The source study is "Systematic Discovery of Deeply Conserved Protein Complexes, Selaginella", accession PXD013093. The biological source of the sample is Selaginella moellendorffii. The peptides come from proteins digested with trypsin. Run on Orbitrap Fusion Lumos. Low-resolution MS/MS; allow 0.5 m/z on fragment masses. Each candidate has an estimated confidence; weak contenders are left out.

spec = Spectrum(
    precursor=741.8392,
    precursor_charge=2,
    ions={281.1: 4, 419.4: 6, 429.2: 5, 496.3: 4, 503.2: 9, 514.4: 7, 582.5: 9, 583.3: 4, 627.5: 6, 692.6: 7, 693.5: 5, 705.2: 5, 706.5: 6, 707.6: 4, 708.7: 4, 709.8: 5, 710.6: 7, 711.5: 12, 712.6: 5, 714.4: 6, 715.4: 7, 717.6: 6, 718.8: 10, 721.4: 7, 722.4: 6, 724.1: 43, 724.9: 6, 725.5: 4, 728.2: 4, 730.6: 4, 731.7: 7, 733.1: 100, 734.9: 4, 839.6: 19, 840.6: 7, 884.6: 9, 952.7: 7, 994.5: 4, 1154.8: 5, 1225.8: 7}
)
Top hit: QEASDLQEYSNAK (near certain, 99%)
Molecular formula: C61H95N17O26
Calculated mass: 1481.6634 Da
Explained intensity: 51%
Backbone bonds with an ion: 6 of 12
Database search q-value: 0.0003
Order not shown by the fragments: Q1-E2, A3-D5, S10-K13
Fragment ions: y4 = 419.4, b5-NH3 = 514.4, y5 = 582.5, y5 M+1 = 583.3, b6-NH3 = 627.5, y6 = 711.5, y6 M+1 = 712.6, precursor-H2O^2 = 733.1, y7 = 839.6, y7 M+1 = 840.6, b8-NH3 = 884.6, y8 = 952.7, y11 = 1225.8